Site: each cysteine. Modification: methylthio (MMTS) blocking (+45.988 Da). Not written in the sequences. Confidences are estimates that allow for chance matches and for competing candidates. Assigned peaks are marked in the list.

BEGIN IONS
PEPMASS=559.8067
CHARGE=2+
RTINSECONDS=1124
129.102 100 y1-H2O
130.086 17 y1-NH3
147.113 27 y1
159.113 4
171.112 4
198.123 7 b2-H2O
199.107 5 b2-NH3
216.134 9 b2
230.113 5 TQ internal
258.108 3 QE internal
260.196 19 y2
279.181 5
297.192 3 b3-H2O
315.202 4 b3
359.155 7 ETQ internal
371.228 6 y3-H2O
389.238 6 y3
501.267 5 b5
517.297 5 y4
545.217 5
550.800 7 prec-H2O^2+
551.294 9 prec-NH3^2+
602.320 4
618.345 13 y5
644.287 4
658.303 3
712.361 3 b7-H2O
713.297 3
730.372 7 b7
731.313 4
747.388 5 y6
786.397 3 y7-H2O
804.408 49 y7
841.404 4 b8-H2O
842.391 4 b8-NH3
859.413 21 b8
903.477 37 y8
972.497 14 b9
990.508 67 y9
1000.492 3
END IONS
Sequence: KSVGETQELK
ID confidence: 99%
Mods: none
Calculated mass: 1117.5979 Da
Neutral mass: 1117.599 Da
Residues whose order the peaks leave open: none

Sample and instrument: Source organism: Marchantia polymorpha. Peptides were produced with trypsin as the protease. Acquisition details: instrument Orbitrap Exploris 480, fragmentation HCD.